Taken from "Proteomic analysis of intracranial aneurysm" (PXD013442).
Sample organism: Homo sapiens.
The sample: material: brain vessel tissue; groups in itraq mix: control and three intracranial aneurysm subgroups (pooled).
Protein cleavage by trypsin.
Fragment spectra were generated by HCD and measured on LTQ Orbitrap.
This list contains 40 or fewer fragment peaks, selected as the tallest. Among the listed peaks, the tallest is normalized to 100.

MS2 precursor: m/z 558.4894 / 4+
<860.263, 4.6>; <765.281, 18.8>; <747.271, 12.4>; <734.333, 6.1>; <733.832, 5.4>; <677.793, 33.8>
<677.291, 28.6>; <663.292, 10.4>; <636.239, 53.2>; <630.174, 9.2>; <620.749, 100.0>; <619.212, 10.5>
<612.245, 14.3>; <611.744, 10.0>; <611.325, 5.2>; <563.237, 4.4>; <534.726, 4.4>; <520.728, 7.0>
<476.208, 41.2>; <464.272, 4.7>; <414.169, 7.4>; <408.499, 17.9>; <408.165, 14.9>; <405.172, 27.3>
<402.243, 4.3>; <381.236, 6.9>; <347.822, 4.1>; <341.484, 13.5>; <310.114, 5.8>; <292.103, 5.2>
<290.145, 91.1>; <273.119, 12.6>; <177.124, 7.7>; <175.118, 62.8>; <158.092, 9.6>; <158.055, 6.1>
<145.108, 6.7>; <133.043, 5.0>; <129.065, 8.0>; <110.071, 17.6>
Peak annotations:
immonium H	110.071
immonium C(cam)	133.043
whole tag	145.108
y1-NH3	158.092
y1	175.118
y2-NH3	273.119
y2	290.145
internal HGD	310.114
b2	381.236
y3	405.172
b9³⁺	414.169
b3-H2O	464.272
y4	476.208
b7²⁺	534.726
b8²⁺	563.237
b4	611.325
b9-H2O²⁺	611.744
b9-H2O²⁺ iso1	612.245
y5-NH3	619.212
b9²⁺	620.749
y5	636.239
b10²⁺	677.291
b10²⁺ iso1	677.793
b11²⁺	733.832
b11²⁺ iso1	734.333
y6-H2O	747.271
y6	765.281
What it could be:
- [iTRAQ4plex]-VHTEC[Carbamidomethyl]C[Carbamidomethyl]HGDLLEC[Carbamidomethyl]ADDR: near certain, 99%
Modifications: an iTRAQ 4-plex tag on the N-terminus, carbamidomethylation on C5, carbamidomethylation on C6 and carbamidomethylation on C13
Monoisotopic mass: 2229.9323 Da
Share of listed intensity explained: 84%
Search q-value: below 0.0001
Protein: Albumin (ALB, P02768)
Protein's organism: Homo sapiens
Residues whose order the peaks leave open: V1-H2, T3-E4, C5-H7